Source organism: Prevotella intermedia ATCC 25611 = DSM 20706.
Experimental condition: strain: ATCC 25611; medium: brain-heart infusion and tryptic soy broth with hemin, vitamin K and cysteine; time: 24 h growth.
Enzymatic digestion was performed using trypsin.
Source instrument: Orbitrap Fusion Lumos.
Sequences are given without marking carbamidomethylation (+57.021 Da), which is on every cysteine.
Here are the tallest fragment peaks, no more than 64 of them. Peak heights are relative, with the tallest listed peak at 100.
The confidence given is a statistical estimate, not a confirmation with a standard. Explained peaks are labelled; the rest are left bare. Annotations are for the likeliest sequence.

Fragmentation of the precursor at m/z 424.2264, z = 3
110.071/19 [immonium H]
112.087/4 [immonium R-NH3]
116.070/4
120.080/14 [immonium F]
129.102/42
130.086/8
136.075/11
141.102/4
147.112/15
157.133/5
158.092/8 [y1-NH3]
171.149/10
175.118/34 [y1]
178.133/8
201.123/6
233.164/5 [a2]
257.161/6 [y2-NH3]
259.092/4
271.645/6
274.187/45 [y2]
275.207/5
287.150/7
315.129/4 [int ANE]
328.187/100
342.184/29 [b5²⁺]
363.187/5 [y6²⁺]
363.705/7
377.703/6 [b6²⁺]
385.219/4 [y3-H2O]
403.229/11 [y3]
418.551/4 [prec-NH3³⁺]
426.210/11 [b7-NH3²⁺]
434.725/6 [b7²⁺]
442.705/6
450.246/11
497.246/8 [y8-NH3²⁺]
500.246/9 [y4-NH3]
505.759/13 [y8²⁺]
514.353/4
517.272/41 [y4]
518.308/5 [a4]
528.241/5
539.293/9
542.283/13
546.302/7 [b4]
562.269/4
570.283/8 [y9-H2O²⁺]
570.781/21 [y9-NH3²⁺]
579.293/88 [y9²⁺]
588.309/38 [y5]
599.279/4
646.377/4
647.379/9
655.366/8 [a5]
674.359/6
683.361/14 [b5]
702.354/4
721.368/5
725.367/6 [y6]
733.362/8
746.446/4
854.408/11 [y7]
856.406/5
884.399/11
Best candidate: IFREHANEVR
Match confidence: 99%
Close rivals: none
Mods: none
Molecular formula: C55H87N19O16
Calculated mass: 1269.6578 Da
Mass error: -0.4 ppm
Matched intensity: 58%
Backbone bonds with an ion: 9 of 9
Neutral mass: 1269.657 Da
Order not shown by the fragments: none